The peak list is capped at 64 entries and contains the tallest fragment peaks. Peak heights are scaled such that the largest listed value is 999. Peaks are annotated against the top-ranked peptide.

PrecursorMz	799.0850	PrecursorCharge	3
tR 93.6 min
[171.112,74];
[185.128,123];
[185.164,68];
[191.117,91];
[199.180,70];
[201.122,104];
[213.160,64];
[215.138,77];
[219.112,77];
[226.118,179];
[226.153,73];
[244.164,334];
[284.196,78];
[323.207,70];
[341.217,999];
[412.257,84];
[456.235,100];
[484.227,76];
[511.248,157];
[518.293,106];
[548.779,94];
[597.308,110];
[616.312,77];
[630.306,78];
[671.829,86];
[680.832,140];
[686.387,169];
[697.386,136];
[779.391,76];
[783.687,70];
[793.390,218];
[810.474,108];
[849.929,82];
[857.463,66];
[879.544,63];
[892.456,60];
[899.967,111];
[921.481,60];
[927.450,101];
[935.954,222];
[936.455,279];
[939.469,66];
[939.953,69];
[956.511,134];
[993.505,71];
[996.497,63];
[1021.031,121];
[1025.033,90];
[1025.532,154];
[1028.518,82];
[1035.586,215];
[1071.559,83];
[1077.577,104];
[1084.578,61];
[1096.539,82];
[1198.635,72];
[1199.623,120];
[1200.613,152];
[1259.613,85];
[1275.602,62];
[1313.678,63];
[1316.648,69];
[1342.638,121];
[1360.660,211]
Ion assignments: y2 244.164, y3 341.217, y3^2+ 171.112, y4 412.257, y7 697.386, y8 810.474, y10 1035.586, y10^2+ 518.293, y16^2+ 899.967, y17^2+ 956.511, y18^2+ 1025.033, b2 219.112, b4 484.227, b5 597.308, b9 1096.539, b9^2+ 548.779, b10 1259.613, b10^2+ 630.306, b11 1360.660, b11^2+ 680.832, b13^2+ 793.390, b14^2+ 849.929, b16^2+ 935.954, y2-H2O 226.153, y3-H2O 323.207, b11-H2O 1342.638, b11-H2O^2+ 671.829, b16-NH3^2+ 927.450, a2 191.117, a4 456.235, int(IA) 185.128, int(PQ) 226.118, int(PQIGD) 511.248, b16^2+ M+1 936.455, y18^2+ M+1 1025.532
ID: FAQHLLDRDYTPQIGDIAPPK
Certainty: 0.99
Calculated monoisotopic mass: 2394.2332 Da | Error: -0.0 ppm | Cleavages seen: 13 of 20 | Order taken from the database: F1-A2, L6-D9, P12-Q13, G15-D16, P20-K21

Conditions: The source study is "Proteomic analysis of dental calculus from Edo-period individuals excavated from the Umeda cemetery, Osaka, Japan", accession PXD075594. Experimental condition: organism: Homo sapiens; material: dental calculus (archaeological). The peptides come from proteins digested with trypsin. For these measurements the instrument was Q Exactive Plus and fragmentation was done by HCD.